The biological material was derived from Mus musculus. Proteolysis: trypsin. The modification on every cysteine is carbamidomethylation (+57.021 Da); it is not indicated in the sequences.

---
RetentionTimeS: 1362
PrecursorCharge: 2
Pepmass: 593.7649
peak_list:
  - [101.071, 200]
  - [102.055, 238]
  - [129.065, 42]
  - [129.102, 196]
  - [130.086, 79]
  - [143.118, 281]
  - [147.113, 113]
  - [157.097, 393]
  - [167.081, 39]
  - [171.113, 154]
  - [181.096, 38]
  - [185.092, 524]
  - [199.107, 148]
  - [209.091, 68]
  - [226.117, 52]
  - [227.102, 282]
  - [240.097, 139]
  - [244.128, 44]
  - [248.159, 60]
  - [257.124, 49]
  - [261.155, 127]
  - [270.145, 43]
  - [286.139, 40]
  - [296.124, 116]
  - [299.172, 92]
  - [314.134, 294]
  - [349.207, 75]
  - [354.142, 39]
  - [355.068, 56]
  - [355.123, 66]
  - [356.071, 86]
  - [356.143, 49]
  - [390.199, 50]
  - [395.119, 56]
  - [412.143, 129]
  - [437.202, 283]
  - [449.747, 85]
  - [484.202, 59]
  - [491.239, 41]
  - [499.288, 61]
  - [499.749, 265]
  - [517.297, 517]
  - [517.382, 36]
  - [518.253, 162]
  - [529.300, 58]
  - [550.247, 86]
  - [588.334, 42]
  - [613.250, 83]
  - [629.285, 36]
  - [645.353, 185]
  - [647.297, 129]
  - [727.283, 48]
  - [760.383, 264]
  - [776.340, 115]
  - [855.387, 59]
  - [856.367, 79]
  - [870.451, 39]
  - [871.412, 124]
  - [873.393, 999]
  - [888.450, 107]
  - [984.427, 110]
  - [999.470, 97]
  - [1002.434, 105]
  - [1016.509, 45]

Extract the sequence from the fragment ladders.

The uncharged mass of the precursor at m/z 593.7649 (2+) is 1185.515 Da.

y series, reading in from the C-terminus, initial value water plus a proton (19.018):
y1 147.113: +128.095 = K
y2 261.155: +114.042 = N
y3 390.199: +129.044 = E
y? 518.253: +128.054 = a gap that could be Q, or A + G
y? 647.297: +129.044 = E
y? 776.340: +129.043 = E
y? 873.393: +97.053 = P
y? 1002.434: +129.041 = E
End of the y ladder to MH+: 184.09 = a gap that could be P + S

b ions, from the N-terminus, starting at a proton (1.007):
b2 185.092: +184.085 = a gap that could be P + S
b3 314.134: +129.042 = E

Together the steps give [gap 184.085]EPEE[gap 128.054]ENK, with each open stretch written as its mass.

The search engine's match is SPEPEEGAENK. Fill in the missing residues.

SP weighs 184.085, for the gap of 184.085.
GA weighs 128.059, for the gap of 128.054.
The whole peptide comes to 1185.515 Da, against 1185.515 measured.

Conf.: 99%
Marked peaks:
147.113 y1
261.155 y2
390.199 y3
518.253 y5
647.297 y6
776.340 y7
873.393 y8
437.202 y8(2+)
1002.434 y9
550.247 y10(2+)
185.092 b2
314.134 b3
129.102 y1-18
130.086 y1-17
244.128 y2-17
629.285 y6-18
855.387 y8-18
856.367 y8-17
984.427 y9-18
167.081 b2-18
296.124 b3-18
157.097 a2
286.139 a3
101.071 GA-28 internal
129.065 GA internal
199.107 PE-28 internal
209.091 PE-18 internal
227.102 PE internal
356.143 EPE internal
484.202 PEEGA internal
613.250 PEEGAE internal
102.055 immonium E